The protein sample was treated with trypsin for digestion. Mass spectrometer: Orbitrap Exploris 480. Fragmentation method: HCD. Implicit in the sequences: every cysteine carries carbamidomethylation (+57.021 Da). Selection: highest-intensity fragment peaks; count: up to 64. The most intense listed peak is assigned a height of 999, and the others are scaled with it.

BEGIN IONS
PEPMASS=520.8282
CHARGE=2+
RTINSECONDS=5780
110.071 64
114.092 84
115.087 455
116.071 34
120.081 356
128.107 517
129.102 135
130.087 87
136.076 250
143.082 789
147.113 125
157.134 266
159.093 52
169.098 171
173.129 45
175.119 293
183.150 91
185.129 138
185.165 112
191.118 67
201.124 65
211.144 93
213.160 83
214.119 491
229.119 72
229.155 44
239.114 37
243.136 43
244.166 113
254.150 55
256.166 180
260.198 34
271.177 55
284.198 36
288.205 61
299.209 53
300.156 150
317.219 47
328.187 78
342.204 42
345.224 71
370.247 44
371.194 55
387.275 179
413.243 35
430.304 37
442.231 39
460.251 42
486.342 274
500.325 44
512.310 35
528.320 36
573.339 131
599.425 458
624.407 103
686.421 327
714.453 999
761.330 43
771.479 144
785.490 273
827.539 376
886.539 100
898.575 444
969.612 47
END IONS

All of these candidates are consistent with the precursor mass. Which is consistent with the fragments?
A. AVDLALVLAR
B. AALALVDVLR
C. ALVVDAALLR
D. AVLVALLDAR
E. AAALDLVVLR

It's E: AAALDLVVLR. Count of matched b and y ions: 2 for A, 9 for B, 5 for C, 3 for D and 12 for E.

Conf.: near certain, 99%
Peak assignments: 714.453 -> y(6), 143.082 -> b(2), 214.119 -> b(3), 599.425 -> y(5), 115.087 -> a(2), 898.575 -> y(8), 827.539 -> y(7), 175.119 -> y(1), 486.342 -> y(4), 157.134 -> int(AL-28), 256.166 -> int(AAL), 387.275 -> y(3), 300.156 -> int(ALD), 185.129 -> int(AL), 185.165 -> int(LV-28), 213.160 -> int(LV), 328.187 -> int(DLV), 229.119 -> int(LD), 201.124 -> int(LD-28), 288.205 -> y(2), 271.177 -> y(2)-17, 371.194 -> int(AALD), 969.612 -> y(9), 370.247 -> y(3)-17, 342.204 -> int(LDL), 442.231 -> b(5), 413.243 -> int(ALDL), 512.310 -> precursor-17^2